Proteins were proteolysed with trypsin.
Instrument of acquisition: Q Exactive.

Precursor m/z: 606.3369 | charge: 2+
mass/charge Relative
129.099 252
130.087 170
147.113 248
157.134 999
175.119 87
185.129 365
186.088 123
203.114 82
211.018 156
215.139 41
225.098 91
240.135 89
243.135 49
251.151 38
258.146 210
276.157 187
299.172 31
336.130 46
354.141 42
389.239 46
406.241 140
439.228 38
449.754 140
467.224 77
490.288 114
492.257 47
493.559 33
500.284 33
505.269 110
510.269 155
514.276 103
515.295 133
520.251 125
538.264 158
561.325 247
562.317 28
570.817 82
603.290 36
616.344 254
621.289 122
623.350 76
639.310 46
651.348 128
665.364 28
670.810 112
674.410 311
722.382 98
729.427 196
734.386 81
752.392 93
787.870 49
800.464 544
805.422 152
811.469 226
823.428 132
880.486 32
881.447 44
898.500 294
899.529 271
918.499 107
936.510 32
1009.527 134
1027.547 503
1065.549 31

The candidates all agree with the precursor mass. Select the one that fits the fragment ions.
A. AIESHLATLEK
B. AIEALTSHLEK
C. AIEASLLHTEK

A (AIESHLATLEK). Matched b and y ions stand at 19 for A, 12 for B and 10 for C.

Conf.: 99%
Annotated peaks:
130.087  y1-NH3
147.113  y1
157.134  a2
185.129  b2
215.139  internal-TL
225.098  internal-SH
243.135  internal-IE
251.151  internal-HL
258.146  y2-H2O
276.157  y2
336.130  internal-ESH-H2O
354.141  internal-ESH
389.239  y3
406.241  y7^2
449.754  y8^2
467.224  internal-IESH
490.288  y4
505.269  y9-H2O^2
510.269  a5
514.276  y9^2
520.251  b5-H2O
538.264  b5
561.325  y5
570.817  y10^2
623.350  a6
651.348  b6
674.410  y6
722.382  b7
805.422  b8-H2O
811.469  y7
823.428  b8
880.486  y8-H2O
898.500  y8
918.499  b9-H2O
936.510  b9
1009.527  y9-H2O
1027.547  y9
Likely interfering peptide: GAGQVAITGPVSR/2 at m/z 606.84, with y1 175.119, b3 186.088, y5 515.295, y6 616.344, y7 729.427, y8 800.464, y9 899.529